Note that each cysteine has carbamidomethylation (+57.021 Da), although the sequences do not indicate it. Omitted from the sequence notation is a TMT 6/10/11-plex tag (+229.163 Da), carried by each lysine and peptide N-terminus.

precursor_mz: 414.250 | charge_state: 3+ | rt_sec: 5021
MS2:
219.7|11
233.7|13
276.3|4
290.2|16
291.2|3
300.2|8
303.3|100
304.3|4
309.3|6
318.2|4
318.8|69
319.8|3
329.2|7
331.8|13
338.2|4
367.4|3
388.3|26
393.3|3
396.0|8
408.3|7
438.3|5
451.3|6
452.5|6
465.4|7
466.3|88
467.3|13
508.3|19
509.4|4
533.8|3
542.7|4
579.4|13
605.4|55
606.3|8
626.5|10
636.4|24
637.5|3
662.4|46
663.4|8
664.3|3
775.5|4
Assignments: 303.3 -> y5^2+; 466.3 -> b2; 318.8 -> b4^2+; 605.4 -> y5; 662.4 -> y6; 388.3 -> y7^2+; 636.4 -> b4; 508.3 -> y4; 290.2 -> b3^2+; 331.8 -> y6^2+; 467.3 -> b2 isotope; 233.7 -> b2^2+; 579.4 -> b3; 663.4 -> y6 isotope; 396.0 -> b6^2+; 606.3 -> y5 isotope; 329.2 -> b1; 452.5 -> b7^2+; 451.3 -> y3; 438.3 -> a2; 509.4 -> y4 isotope; 338.2 -> y2; 775.5 -> y7; 637.5 -> b4 isotope; 367.4 -> b5^2+; 533.8 -> b8^2+
Peptide: VHLGPGLYR
Confidence: 0.99
Alternative assignments: -
Chemical formula: C55[13C]4H94N15[15N]O13
Theoretical neutral mass: 1239.7291 Da
Matched intensity: 88%
Bonds covered: 8 of 8
Organism: Homo sapiens
Observed mass: 1239.728 Da
Order not shown by the fragments: none

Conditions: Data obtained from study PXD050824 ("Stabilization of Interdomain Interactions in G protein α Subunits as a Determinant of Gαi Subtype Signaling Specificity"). Species of origin: Homo sapiens. Proteins were digested with trypsin. Tandem mass spectra were obtained on Orbitrap Fusion by means of CID fragmentation. Fragments were measured at unit resolution, so match them within 0.5 m/z.